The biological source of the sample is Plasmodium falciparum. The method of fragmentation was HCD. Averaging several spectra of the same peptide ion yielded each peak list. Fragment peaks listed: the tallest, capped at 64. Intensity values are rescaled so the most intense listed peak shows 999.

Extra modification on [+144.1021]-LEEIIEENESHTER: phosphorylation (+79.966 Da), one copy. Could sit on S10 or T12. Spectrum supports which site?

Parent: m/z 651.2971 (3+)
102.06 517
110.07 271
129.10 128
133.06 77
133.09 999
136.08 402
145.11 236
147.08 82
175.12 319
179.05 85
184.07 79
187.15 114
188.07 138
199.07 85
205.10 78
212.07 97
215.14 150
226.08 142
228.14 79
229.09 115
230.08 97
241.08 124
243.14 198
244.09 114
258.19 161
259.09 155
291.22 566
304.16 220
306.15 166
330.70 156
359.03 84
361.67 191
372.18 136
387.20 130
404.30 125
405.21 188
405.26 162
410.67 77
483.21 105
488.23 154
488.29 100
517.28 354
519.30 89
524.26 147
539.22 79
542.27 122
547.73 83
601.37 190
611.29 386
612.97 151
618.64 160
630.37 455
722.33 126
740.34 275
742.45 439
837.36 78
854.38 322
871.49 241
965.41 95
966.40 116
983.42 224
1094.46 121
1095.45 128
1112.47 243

Modification site S10, peptide [+144.1021]-LEEIIEENES[+79.9663]HTER. S10, not T12, is consistent with y3 at 405.21 and y4 at 542.27.

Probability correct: 85%
Could also be: [+144.1021]-LEEIIEENESHT[+79.9663]ER (confidence 10%)
Annotation, taking the likeliest candidate:
102.06: Imm-E
742.45: b5
611.29: y5-H3PO4
854.38: y7-H3PO4
175.12: y1
740.34: y6-H3PO4
110.07: Imm-H
1112.47: y9-H3PO4
871.49: b6
145.11: intact tag
983.42: y8-H3PO4
304.16: y2
405.21: y3
306.15: y5-H3PO4++
258.19: b1
618.64: prec-H3PO4+++
524.26: y4-H2O
372.18: int. EEI
387.20: y3-H2O
542.27: y4
488.29: a3